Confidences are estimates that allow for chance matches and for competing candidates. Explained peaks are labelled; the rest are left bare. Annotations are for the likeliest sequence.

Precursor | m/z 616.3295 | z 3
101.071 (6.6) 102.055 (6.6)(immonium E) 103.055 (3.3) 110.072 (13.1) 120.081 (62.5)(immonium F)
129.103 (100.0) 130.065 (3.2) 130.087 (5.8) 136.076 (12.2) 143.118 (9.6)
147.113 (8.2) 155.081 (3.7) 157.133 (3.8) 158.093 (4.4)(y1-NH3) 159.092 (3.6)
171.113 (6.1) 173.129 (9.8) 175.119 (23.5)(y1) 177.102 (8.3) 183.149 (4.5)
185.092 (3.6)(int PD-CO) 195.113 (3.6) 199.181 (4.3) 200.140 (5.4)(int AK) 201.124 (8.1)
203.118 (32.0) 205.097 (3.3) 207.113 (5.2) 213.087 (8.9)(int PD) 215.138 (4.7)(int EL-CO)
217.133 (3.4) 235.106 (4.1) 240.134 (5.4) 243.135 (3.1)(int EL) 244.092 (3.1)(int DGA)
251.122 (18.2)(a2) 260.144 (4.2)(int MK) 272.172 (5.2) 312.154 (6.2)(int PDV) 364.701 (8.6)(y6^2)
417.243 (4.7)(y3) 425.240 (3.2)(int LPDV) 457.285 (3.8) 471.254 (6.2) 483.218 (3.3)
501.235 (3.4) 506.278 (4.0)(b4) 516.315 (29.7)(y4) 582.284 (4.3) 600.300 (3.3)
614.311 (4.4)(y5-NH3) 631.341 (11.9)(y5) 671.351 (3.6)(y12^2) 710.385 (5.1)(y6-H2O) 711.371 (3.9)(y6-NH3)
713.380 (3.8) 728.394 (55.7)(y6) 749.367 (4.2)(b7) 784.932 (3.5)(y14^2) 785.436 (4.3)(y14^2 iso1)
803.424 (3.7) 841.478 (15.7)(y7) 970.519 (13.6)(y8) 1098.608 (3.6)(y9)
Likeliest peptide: FMKVDGAKELPDVLER - 99%
PTMs: none
Theoretical neutral mass: 1845.9659 Da
Mass error: +0.4 ppm
Protein match: Prolyl endopeptidase (PREP, P48147)
Location: 155-170
Species: Homo sapiens
Measured neutral mass: 1845.967 Da
Order not fixed by the main ion series: F1-M2, K3-V4, D5-A7, L14-E15

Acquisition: Derived from Homo sapiens. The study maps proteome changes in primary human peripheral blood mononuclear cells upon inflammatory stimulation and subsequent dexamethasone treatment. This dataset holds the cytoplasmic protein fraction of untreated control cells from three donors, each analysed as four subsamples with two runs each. Sample details: material: peripheral blood mononuclear cells; treatment: untreated control; extract: cytoplasmic proteins; method: LC-MS/MS, Q Exactive. For digestion, trypsin was used. Spectra were acquired by HCD fragmentation.